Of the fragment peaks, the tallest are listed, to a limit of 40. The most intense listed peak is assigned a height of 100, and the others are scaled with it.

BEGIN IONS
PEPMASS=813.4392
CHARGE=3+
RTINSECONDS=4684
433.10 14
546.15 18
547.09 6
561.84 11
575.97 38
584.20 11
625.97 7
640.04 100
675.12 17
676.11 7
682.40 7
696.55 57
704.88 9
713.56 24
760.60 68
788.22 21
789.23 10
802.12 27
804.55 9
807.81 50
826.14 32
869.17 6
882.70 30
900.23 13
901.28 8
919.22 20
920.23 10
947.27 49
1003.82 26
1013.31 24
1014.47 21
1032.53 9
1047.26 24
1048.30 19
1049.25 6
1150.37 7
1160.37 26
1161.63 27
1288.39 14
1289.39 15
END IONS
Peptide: (tmt)-IENISNLHQLQMLELGSNR (confidence 99%)
Precursor error: +0.3 ppm; Share of listed intensity explained: 73%; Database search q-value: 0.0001; Source protein: Protein phosphatase 1 regulatory subunit 7 (Ppp1r7, Q3UM45); Residues: 180-198; Taxon: Mus musculus; Stretches of unproven order: I1-N6, G16-R19
Peak assignments:
* 433.10 = y4
* 546.15 = y5
* 547.09 = y5 iso1
* 575.97 = b8 2+
* 640.04 = b9 2+
* 675.12 = y6
* 676.11 = y6 iso1
* 696.55 = b10 2+
* 713.56 = y12 2+
* 760.60 = b11 2+
* 788.22 = y7
* 789.23 = y7 iso1
* 826.14 = b12 2+
* 882.70 = b13 2+
* 900.23 = b6
* 919.22 = y8
* 920.23 = y8 iso1
* 947.27 = b14 2+
* 1003.82 = b15 2+
* 1013.31 = b7
* 1047.26 = y9
* 1150.37 = b8
* 1160.37 = y10
* 1288.39 = y11

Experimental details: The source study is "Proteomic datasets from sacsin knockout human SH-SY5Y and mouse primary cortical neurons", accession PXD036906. Species of origin: Mus musculus. The enzyme used for digestion was trypsin. The data were collected using CID fragmentation. Fragment tolerance: 0.5 m/z.